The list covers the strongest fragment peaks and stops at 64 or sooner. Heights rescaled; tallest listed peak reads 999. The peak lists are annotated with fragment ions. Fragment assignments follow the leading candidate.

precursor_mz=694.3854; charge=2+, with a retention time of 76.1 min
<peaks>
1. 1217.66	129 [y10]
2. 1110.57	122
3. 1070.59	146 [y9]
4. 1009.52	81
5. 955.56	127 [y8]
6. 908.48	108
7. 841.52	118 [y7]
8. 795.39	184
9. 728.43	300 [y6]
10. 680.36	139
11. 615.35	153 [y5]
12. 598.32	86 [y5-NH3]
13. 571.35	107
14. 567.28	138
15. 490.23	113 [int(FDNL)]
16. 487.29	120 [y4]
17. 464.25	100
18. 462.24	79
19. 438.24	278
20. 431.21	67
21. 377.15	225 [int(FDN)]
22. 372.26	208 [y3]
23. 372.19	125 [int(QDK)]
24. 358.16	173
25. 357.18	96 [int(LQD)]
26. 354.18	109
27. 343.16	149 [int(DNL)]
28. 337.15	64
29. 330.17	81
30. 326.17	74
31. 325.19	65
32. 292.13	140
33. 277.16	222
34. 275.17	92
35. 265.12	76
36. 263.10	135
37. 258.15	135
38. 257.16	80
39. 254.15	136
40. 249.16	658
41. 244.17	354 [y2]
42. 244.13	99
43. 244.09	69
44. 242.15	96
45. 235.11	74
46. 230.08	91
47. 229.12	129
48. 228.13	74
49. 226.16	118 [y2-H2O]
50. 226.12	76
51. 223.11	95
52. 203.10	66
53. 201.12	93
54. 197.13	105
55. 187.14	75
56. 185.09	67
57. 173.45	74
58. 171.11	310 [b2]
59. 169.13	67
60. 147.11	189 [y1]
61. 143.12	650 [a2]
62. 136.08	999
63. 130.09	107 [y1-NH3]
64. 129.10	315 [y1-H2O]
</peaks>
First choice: AVFDNLLQDKPK
Confidence: 0.99
Mods: none
Elemental formula: C63H102N16O19
Theoretical neutral mass: 1386.7507 Da
Mass error: +4.0 ppm
Bond coverage: 10 of 11
From protein: Pyruvate synthase (nifJ, D5RDA3)
Neutral mass: 1386.756 Da
Residues whose order the peaks leave open: A1-V2
Likely co-fragmented peptide: IYTTIDLEYQK [z=2] - 275.17 -> y2, 277.16 -> b2, 438.24 -> y3, 567.28 -> y4, 680.36 -> y5, 795.39 -> y6, 908.48 -> y7, 1009.52 -> y8, 1110.57 -> y9

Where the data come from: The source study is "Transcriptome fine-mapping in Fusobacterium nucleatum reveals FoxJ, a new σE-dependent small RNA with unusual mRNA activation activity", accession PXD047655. The sample material stems from Fusobacterium nucleatum subsp. nucleatum ATCC 23726. Recorded for this sample: strain: ATCC 23726; material: cells; genome: NZ_CP028109.1. Protease: trypsin. For these measurements the instrument was Orbitrap Fusion and fragmentation was done by HCD.